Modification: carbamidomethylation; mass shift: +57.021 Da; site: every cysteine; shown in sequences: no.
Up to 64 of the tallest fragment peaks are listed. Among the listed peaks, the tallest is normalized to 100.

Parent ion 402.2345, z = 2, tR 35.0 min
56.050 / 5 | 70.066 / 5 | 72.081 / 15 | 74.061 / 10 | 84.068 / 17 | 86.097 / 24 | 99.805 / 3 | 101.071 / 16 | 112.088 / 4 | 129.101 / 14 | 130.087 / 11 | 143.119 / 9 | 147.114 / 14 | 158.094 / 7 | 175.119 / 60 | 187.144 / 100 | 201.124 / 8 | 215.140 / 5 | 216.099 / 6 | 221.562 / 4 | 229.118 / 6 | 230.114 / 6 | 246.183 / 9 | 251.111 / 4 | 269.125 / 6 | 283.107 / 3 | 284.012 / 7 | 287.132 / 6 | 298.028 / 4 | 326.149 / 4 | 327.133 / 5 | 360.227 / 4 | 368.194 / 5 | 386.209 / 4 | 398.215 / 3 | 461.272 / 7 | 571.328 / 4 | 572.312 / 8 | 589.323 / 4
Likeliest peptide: TLQTNVK 99%
Formula: C34H62N10O12 | Calculated monoisotopic mass: 802.4549 Da | Mass error: -0.5 ppm | Share of listed intensity explained: 59% | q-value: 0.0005 | Taxon: Streptococcus pneumoniae
Explained peaks: V immonium = 72.08 | a1 = 74.06 | L/I immonium = 86.10 | Q immonium = 101.07 | y1-H2O = 129.10 | y1-NH3 = 130.09 | y1 = 147.11 | a2 = 187.14 | b2 = 215.14 | internal-TN = 216.10 | internal-QT = 230.11 | y2 = 246.18 | y3 = 360.23 | y4 = 461.27 | y5-H2O = 571.33 | y5-NH3 = 572.31 | y5 = 589.32

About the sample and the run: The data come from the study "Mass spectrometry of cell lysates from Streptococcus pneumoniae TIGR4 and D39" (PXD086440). Organisms in this study: Streptococcus pneumoniae TIGR4 and Streptococcus pneumoniae D39. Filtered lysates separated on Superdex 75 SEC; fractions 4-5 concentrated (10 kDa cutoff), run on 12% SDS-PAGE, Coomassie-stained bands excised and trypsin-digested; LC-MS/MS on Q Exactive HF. Protease for the digest: trypsin. These spectra were measured on Q Exactive HF.